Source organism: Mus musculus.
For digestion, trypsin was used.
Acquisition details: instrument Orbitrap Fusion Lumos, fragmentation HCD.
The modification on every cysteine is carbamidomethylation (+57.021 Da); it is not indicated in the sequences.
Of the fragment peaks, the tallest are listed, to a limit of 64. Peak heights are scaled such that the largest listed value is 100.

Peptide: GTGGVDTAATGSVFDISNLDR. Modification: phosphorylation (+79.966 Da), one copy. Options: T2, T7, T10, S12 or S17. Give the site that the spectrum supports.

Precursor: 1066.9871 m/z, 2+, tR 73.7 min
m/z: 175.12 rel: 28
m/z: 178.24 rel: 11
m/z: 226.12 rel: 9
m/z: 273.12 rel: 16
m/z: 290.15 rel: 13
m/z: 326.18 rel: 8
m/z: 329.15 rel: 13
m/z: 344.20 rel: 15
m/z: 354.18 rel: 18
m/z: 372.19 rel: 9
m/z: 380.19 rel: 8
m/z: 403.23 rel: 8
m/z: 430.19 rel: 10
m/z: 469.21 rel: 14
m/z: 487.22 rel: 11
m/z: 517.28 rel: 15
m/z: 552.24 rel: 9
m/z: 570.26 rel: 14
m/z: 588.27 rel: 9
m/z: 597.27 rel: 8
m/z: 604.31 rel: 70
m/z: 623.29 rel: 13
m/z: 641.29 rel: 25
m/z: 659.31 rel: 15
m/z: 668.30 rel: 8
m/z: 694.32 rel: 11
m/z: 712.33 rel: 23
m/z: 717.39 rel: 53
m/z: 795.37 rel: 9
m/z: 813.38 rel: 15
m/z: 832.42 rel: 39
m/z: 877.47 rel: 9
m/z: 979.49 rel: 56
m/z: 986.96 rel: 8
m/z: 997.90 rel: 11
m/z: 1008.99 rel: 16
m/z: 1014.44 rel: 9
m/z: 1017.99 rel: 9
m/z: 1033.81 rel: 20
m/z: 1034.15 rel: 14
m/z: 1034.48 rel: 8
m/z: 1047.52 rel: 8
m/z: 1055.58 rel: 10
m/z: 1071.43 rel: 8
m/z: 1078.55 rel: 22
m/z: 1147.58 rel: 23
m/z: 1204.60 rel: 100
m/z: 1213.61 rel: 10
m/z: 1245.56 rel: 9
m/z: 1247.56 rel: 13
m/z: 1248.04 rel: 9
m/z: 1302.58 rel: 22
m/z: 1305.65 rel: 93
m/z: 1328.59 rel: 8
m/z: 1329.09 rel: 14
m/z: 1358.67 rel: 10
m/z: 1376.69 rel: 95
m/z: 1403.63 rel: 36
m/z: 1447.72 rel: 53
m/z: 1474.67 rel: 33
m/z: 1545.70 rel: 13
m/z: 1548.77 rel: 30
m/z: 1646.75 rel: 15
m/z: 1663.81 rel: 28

The modified site is S12, giving GTGGVDTAATGS[+79.9663]VFDISNLDR. y10^2 at 623.29, y10 at 1245.56 and y11 at 1302.58 will fit S12 but will not fit T10. The site that agrees with y11 at 1302.58, y12 at 1403.63 and y13 at 1474.67 is S12 and not T7. S12, not S17, is consistent with y5 at 604.31, y6 at 717.39 and y8 at 979.49.

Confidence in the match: 0.99
Peak labels:
y1	175.12
y2	290.15
y3	403.23
y4	517.28
y5	604.31
y6	717.39
y7	832.42
y8	979.49
y9	1078.55
y10	1245.56
y10^2	623.29
y11	1302.58
y12	1403.63
y13	1474.67
y14	1545.70
y15	1646.75
b4	273.12
b5	372.19
b6	487.22
b7	588.27
b8	659.31
y10-98	1147.58
y11-98	1204.60
y12-98	1305.65
y13-98	1376.69
y14-98	1447.72
y15-98	1548.77
y16-98	1663.81
b5-18	354.18
b6-18	469.21
b7-18	570.26
b8-18	641.29
b9-18	712.33
b10-18	813.38
a5	344.20
p-98^2	1017.99
internal-GGVD	329.15
internal-DISN	430.19